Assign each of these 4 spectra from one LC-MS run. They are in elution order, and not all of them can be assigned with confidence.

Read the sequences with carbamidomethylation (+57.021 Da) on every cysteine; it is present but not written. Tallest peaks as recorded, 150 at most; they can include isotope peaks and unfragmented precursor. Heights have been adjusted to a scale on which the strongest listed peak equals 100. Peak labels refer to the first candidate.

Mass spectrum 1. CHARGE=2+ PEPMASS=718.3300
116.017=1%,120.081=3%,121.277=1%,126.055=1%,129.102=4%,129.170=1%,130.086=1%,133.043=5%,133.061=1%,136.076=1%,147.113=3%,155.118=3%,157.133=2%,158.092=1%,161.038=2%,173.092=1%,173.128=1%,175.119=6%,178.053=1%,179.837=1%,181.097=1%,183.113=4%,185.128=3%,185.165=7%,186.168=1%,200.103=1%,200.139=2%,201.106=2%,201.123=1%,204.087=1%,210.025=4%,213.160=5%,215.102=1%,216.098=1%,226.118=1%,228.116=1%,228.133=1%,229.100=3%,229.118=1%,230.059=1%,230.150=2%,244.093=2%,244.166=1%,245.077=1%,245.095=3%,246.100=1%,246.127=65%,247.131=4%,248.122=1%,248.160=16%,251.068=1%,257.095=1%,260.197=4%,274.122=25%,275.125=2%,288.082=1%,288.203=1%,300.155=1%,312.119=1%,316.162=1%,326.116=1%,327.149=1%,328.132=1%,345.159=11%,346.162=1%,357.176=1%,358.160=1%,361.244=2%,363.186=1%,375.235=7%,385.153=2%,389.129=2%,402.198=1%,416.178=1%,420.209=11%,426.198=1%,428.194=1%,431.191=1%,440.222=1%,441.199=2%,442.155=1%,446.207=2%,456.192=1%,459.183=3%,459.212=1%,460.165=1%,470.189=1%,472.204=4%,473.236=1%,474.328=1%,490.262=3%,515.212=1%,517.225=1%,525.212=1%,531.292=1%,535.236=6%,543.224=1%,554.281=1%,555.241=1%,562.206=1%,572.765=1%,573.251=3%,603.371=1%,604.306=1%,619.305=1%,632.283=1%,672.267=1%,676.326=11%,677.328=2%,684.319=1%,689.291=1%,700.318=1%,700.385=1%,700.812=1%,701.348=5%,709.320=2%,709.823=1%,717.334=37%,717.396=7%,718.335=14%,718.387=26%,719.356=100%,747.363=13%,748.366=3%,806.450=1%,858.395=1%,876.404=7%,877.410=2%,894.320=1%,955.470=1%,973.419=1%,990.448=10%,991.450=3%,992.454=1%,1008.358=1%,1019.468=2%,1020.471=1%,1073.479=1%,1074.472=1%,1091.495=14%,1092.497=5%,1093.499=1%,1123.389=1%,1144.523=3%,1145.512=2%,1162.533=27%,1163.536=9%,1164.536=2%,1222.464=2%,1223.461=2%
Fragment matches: nothing assigned
Sequence: unknown

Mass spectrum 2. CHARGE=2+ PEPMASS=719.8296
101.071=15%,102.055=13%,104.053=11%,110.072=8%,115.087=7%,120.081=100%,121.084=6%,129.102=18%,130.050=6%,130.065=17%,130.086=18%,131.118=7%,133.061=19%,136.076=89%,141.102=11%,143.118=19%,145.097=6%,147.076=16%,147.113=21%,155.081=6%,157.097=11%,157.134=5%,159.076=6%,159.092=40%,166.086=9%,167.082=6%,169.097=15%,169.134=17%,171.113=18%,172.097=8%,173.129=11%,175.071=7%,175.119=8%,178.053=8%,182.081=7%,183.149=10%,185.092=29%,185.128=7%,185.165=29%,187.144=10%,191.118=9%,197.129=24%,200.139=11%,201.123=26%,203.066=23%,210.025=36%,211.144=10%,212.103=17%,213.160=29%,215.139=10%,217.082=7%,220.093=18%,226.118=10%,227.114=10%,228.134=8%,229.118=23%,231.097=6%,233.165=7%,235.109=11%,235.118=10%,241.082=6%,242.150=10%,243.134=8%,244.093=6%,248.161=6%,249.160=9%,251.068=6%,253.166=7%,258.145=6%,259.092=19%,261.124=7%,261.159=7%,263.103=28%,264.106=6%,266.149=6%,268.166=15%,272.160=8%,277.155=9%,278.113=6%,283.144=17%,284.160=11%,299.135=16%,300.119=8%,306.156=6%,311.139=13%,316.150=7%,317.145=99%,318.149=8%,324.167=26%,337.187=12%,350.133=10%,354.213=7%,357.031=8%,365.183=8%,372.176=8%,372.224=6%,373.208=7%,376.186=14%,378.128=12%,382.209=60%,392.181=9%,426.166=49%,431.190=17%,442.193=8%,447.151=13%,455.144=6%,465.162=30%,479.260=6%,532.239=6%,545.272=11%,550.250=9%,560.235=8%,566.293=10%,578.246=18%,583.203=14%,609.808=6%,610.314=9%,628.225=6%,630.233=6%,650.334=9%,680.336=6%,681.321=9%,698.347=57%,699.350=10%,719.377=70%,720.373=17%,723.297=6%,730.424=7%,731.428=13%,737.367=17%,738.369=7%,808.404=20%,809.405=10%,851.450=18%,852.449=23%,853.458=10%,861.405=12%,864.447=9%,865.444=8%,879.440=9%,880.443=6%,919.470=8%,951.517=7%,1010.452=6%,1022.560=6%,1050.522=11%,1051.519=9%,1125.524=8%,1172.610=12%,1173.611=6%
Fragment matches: 120.081 (imm. F), 121.084 (imm. F isotope), 133.061 (y1+), 136.076 (imm. Y), 175.071 (a2+), 203.066 (b2+), 220.093 (y2+), 268.166 (int. PVA), 299.135 (y3-H2O+), 300.119 (y3-NH3+), 317.145 (y3+), 318.149 (y3+ isotope), 350.133 (b3+), 376.186 (int. FDL), 378.128 (int. DFD), 382.209 (int. PVAN), 392.181 (int. DLY), 431.190 (y4+), 447.151 (b4-H2O+), 465.162 (b4+), 479.260 (int. PVANP), 550.250 (a5+), 560.235 (b5-H2O+), 566.293 (int. PVANPS), 578.246 (b5+), 680.336 (y7-H2O+), 681.321 (y7-NH3+), 698.347 (y7+), 699.350 (y7+ isotope), 723.297 (b6-H2O+), 861.405 (y8+)
Sequence: SDFDLYPVANPSN (99%)
Mods: none
Elemental formula: C64H91N15O23
Bond coverage: 9 of 12

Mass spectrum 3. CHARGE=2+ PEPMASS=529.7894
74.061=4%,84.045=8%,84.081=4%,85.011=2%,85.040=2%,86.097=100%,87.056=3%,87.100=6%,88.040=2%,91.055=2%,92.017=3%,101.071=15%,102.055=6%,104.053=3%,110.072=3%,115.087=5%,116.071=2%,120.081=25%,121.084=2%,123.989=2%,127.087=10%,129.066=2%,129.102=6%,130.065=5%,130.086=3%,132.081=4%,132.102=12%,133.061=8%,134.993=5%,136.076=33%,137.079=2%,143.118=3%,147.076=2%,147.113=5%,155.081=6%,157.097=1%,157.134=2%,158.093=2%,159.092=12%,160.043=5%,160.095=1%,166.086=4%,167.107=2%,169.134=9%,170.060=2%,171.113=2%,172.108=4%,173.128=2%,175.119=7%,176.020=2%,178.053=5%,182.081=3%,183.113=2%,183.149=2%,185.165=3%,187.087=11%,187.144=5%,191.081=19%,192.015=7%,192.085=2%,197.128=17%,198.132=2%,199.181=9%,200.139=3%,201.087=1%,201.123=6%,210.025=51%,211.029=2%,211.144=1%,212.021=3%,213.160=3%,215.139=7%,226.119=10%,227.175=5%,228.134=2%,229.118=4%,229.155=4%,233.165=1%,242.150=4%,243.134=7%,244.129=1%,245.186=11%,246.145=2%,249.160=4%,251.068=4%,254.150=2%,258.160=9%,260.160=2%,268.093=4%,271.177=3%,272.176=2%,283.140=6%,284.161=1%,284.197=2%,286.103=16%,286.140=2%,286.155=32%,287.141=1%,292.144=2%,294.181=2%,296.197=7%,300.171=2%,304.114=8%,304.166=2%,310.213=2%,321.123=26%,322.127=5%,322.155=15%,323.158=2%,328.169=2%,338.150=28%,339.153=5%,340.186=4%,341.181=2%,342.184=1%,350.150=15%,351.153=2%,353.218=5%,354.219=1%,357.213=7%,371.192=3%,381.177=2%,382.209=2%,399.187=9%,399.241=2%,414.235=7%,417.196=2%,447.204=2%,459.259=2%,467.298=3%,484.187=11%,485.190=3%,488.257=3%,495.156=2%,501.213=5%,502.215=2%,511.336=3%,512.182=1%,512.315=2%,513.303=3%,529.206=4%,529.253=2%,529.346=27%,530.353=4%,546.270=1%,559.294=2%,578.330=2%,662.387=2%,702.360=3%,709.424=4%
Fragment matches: 84.045 (imm. Q-NH3), 86.097 (imm. L/I), 87.100 (imm. L/I isotope), 101.071 (imm. Q), 132.102 (y1+), 136.076 (imm. Y), 137.079 (imm. Y isotope), 159.092 (imm. W), 160.095 (imm. W isotope), 242.150 (y2-H2O+), 243.134 (y2-NH3+), 254.150 (int. VGP), 260.160 (y2+), 283.140 (int. GPQ), 296.197 (int. PVV), 322.155 (a2+), 323.158 (a2+ isotope), 340.186 (y3-NH3+), 350.150 (b2+), 351.153 (b2+ isotope), 353.218 (int. PVVG), 354.219 (int. PVVG isotope), 357.213 (y3+), 382.209 (int. VGPQ), 414.235 (y4+), 447.204 (b3+), 513.303 (y5+), 546.270 (b4+), 578.330 (int. PVVGPQ), 702.360 (b6+), 709.424 (y7+)
Sequence: YWPVVGPQI (80%)

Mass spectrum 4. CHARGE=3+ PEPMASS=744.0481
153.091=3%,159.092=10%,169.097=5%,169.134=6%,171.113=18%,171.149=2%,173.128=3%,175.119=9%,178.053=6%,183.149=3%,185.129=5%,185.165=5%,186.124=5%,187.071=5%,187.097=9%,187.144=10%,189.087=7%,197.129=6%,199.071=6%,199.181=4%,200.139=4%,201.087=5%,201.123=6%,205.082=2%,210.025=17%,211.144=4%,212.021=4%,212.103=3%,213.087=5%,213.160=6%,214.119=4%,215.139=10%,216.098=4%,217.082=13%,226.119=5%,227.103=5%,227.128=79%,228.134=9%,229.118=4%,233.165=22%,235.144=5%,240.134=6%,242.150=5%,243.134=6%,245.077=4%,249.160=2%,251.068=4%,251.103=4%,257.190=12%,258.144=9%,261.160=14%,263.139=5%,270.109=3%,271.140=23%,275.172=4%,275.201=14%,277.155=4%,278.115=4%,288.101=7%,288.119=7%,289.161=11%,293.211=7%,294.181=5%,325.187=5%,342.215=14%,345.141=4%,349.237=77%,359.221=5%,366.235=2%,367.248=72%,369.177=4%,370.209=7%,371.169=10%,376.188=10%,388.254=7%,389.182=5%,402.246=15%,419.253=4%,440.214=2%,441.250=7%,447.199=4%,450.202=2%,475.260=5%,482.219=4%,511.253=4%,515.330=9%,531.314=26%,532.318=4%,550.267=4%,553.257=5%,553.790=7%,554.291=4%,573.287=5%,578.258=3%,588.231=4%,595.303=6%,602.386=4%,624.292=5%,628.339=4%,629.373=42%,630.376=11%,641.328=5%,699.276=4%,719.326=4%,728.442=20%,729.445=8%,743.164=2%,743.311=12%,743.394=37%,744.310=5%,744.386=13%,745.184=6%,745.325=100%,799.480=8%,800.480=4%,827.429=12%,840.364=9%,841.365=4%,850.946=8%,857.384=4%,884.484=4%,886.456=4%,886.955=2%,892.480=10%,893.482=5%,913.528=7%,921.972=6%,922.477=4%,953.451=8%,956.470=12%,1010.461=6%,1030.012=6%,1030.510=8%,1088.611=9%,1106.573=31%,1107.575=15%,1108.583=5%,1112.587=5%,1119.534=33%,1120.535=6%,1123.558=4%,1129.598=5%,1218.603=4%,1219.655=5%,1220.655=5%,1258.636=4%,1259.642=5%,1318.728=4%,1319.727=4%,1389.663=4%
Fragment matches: 171.113 (b2+), 240.134 (b3-H2O+), 258.144 (b3+), 275.172 (y2+), 369.177 (b4-H2O+), 388.254 (y3+), 440.214 (b5-H2O+), 447.199 (b10-H2O++), 511.253 (b6-H2O+), 553.790 (y9++), 554.291 (y9++ isotope), 602.386 (y5+), 850.946 (y15++), 886.456 (y16++), 886.955 (y16++ isotope), 921.972 (y17++), 922.477 (y17++ isotope), 1010.461 (b11+), 1030.012 (y19++), 1030.510 (y19++ isotope), 1106.573 (y9+), 1107.575 (y9+ isotope), 1108.583 (y9+ 2nd isotope), 1123.558 (b12+), 1219.655 (y10+), 1220.655 (y10+ isotope), 1318.728 (y11+), 1319.727 (y11+ isotope)
Sequence: GLSEAAGMGHVIPDYETLLQK picked at isotope +1 (90%)
Mods: none
Elemental formula: C98H157N25O32S
Bond coverage: 11 of 20

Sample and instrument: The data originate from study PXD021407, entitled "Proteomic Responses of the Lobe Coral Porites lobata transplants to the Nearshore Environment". Species sampled: Porites lobata. Recorded for this sample: material: coral fragment; extract: host S9 post-mitochondrial protein fraction, tryptic digest. Proteolytic enzyme: trypsin. Spectra from Q Exactive, fragmentation method HCD.